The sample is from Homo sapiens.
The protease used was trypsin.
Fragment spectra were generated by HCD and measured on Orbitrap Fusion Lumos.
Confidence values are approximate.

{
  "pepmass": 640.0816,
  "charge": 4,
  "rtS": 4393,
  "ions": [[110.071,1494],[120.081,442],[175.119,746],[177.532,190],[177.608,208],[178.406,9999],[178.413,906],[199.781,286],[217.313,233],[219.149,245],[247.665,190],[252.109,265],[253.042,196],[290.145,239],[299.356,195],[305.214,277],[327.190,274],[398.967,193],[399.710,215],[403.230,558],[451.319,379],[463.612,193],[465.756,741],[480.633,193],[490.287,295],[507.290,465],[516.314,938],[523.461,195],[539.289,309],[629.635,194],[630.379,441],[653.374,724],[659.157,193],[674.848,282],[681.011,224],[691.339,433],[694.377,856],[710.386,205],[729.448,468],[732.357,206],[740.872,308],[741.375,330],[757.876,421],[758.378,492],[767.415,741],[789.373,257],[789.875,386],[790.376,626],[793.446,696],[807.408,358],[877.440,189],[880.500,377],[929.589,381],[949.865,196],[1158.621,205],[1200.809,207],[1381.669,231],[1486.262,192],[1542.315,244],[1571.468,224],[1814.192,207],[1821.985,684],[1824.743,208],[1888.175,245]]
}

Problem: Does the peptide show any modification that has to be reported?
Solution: Yes, this peptide carries a TMTpro tag on the N-terminus and oxidation on M1.

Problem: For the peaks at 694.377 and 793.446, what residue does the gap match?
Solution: The separation is 99.069, consistent with valine (V) at residue mass 99.068.

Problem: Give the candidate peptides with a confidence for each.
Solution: [TMTpro]-M[Oxidation]LEVHFVGDDDVLNHILDR (confidence 0.99)

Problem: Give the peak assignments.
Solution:
  175.119 y1
  290.145 y2
  403.230 y3
  516.314 y4
  653.374 y5
  327.190 y5^2+
  767.415 y6
  880.500 y7
  490.287 y8^2+
  1381.669 y12
  691.339 y12^2+
  740.872 y13^2+
  694.377 b3
  793.446 b4
  465.756 b5^2+
  539.289 b6^2+
  674.848 b9^2+
  732.357 b10^2+
  789.875 b11^2+
  630.379 b3-CH4SO
  729.448 b4-CH4SO
  1158.621 b7-H2O
  110.071 imm H
  120.081 imm F
  305.214 cleaved tag
  741.375 y13^2+ iso1
  790.376 b11^2+ iso1

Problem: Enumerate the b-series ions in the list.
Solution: b3, b4, b5, b6, b9, b10 and b11.

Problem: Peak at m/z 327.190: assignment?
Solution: m/z 327.190 is labelled y5^2+, which refers to the last 5 residues (HILDR), charge 2+.

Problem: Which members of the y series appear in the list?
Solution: y1, y2, y3, y4, y5, y6, y7, y8, y12 and y13.